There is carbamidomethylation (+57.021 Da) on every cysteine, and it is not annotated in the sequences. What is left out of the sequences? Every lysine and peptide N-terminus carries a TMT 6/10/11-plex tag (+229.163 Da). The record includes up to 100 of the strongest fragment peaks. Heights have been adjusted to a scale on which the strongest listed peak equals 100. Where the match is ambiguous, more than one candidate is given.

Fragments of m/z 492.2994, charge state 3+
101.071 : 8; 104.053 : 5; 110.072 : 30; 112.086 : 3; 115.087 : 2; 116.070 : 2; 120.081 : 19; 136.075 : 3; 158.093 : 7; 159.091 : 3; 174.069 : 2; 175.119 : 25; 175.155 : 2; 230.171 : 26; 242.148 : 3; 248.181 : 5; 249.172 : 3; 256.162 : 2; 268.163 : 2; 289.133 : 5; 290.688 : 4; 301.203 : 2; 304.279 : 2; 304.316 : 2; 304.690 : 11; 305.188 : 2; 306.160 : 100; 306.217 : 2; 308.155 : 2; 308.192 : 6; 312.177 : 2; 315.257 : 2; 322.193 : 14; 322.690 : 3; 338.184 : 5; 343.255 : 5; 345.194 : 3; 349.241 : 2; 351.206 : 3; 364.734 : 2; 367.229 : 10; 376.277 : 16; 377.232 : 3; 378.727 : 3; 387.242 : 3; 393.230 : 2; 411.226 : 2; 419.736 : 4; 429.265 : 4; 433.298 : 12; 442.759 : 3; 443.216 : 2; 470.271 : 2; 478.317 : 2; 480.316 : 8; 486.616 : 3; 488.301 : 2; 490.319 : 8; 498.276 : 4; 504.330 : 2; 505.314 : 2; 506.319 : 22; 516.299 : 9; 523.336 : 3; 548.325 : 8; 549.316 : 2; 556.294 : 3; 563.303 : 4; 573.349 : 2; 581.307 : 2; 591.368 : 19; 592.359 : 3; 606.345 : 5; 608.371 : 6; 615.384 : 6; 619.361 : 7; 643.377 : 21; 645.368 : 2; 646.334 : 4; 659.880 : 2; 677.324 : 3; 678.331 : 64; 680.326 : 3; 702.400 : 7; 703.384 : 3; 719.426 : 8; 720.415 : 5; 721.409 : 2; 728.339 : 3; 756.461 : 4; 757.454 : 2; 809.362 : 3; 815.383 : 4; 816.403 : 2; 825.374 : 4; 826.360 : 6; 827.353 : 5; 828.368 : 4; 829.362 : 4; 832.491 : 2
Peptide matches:
1. LYHLQTNK (very high)
Modifications: only the fixed ones; Elemental formula: C62[13C]8H113N15[15N]2O17; Theoretical neutral mass: 1473.8709 Da; Mass error: +3.7 ppm; Explained intensity: 29%; Bonds covered: 7 of 7; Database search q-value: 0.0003; Organism: Rattus norvegicus; Precursor neutral mass: 1473.876 Da; Residues the ladder does not order: none
Fragment matches:
immonium H 110.07
whole tag 230.17
b2 506.32
b3 643.38
y3 591.37
y1 376.28
b3++ 322.19
y2 490.32
y4 719.43
immonium Q 101.07
y4-NH3 702.40
a3 615.38
b1 343.26
b4 756.46
immonium Y 136.08
b5++ 442.76
a1 315.26

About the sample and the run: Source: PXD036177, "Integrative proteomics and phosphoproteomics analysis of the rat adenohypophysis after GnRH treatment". The sample was taken from Rattus norvegicus. Sample details: material: adenohypophysis; multiplexed conditions: negative control and GnRH (gonadorelin) treated. Digestion enzyme: trypsin. Instrument and fragmentation method: Q Exactive HF, HCD.